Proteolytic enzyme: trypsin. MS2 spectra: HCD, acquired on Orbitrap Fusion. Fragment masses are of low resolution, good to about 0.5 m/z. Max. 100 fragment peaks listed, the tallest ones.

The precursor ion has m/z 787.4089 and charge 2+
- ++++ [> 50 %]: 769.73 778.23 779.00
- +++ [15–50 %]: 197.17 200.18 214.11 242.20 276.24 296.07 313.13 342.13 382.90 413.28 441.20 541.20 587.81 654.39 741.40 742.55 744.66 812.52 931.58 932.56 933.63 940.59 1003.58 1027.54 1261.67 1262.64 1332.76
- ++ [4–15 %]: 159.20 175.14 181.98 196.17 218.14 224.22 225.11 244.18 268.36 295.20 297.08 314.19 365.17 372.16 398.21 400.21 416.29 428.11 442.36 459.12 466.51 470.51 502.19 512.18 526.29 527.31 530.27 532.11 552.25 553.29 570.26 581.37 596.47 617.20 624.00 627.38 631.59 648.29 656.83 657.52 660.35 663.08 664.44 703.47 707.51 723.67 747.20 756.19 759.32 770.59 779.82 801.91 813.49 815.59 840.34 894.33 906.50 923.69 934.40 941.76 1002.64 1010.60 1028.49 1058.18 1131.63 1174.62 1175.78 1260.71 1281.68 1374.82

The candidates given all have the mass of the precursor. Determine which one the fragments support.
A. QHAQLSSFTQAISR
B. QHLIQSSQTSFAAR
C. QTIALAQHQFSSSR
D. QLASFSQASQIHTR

It is D, QLASFSQASQIHTR. Matched b and y fragment ions: 4 for A, 7 for B, 5 for C and 19 for D.

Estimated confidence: confident
Peak annotations:
- 175.14: y1
- 276.24: y2
- 413.28: y3
- 526.29: y4
- 654.39: y5
- 741.40: y6
- 812.52: y7
- 940.59: y8
- 1027.54: y9
- 1174.62: y10
- 587.81: y10^2
- 1261.67: y11
- 631.59: y11^2
- 1332.76: y12
- 723.67: y13^2
- 242.20: b2
- 313.13: b3
- 400.21: b4
- 224.22: b2-H2O
- 295.20: b3-H2O
- 530.27: b5-NH3
- 617.20: b6-NH3
- 1281.68: b12-NH3
- 214.11: a2
- 372.16: a4
- 778.23: precursor-H2O^2
- 742.55: y6+i
- 813.49: y7+i
- 941.76: y8+i
- 1028.49: y9+i
- 1262.64: y11+i